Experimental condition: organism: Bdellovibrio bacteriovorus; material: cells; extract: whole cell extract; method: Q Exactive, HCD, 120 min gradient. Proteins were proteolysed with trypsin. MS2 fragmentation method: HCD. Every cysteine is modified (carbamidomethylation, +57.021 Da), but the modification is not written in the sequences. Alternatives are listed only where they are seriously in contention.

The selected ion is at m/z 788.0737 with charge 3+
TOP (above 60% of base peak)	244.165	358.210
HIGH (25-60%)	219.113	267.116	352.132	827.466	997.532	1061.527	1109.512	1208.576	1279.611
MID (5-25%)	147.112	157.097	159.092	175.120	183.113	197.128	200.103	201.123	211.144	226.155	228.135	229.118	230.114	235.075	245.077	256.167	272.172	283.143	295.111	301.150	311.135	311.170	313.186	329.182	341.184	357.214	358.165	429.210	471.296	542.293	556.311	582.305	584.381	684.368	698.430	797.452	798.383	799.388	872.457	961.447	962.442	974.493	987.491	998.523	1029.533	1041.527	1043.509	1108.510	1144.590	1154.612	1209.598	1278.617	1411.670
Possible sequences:
1. GVVTQAQLDELFSM[+15.9949]ENLLNPK, probability 99%
Modifications: oxidation on M14
Theoretical neutral mass: 2361.1886 Da
Error: +4.5 ppm
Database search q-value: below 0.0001
Species: Bdellovibrio bacteriovorus
Residues the ladder does not order: G1-V2, Q5-A6, D9-E10
Assignments:
* 147.112 = y1+
* 157.097 = b2+
* 183.113 = internal VT-H2O
* 200.103 = internal QA
* 201.123 = internal VT
* 226.155 = y2-H2O+
* 228.135 = internal NL
* 229.118 = internal LD
* 230.114 = internal TQ
* 235.075 = internal SM[+15.9949]
* 244.165 = y2+
* 245.077 = internal DE
* 256.167 = b3+
* 283.143 = internal TQA-H2O
* 301.150 = internal TQA
* 311.170 = internal VTQ-H2O
* 313.186 = internal AQL
* 329.182 = internal VTQ
* 341.184 = y3-NH3+
* 357.214 = b4+
* 358.165 = internal LDE
* 358.210 = y3+
* 429.210 = internal TQAQ
* 471.296 = y4+
* 556.311 = b6+
* 584.381 = y5+
* 684.368 = b7+
* 698.430 = y6+
* 797.452 = b8+
* 827.466 = y7+
* 974.493 = y8+
* 997.532 = y9-CH4SO+
* 1041.527 = b10+
* 1043.509 = y9-H2O+
* 1061.527 = y9+
* 1144.590 = y20-NH3++
* 1154.612 = b11+
* 1208.576 = y10+
Likely also present: YMGLFYTDYFPR/2 at m/z 786.86, with y1+ 175.120, y2+ 272.172, b2+ 295.111, b3+ 352.132, y4+ 582.305, y6+ 798.383, y7+ 961.447, y8+ 1108.510, y10+ 1278.617